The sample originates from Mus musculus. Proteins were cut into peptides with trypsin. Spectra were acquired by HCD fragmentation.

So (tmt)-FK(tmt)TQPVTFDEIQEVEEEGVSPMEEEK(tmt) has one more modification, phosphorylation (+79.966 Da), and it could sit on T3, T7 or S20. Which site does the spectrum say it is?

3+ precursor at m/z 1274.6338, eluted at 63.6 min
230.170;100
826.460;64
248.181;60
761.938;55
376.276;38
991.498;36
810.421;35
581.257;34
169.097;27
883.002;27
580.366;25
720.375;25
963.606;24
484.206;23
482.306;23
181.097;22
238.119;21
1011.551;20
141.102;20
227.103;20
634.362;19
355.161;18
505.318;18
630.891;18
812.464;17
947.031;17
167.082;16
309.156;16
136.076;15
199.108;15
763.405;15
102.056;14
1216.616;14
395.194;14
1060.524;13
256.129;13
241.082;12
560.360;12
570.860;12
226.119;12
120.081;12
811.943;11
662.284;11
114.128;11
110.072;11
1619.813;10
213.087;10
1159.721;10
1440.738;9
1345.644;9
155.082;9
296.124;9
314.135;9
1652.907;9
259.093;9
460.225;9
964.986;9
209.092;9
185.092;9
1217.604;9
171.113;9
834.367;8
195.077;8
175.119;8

The modification must be on S20, not on T7, to fit b9++ at 761.938, b10++ at 826.460 and b11++ at 883.002. The evidence from b9++ at 761.938, b10++ at 826.460 and b11++ at 883.002 fits S20 and not T3. Assigned site S20: (tmt)-FK(tmt)TQPVTFDEIQEVEEEGVS(ph)PMEEEK(tmt).

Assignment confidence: 99%
Marked peaks: 376.276 y1 | 505.318 y2 | 634.362 y3 | 763.405 y4 | 991.498 y6 | 963.606 b4 | 482.306 b4++ | 1159.721 b6 | 580.366 b6++ | 630.891 b7++ | 761.938 b9++ | 826.460 b10++ | 883.002 b11++ | 947.031 b12++ | 1011.551 b13++ | 1060.524 y7-H3PO4 | 1216.616 y9-H3PO4 | 1345.644 y10-H3PO4 | 102.056 immonium E | 120.081 immonium F | 230.170 cleaved tag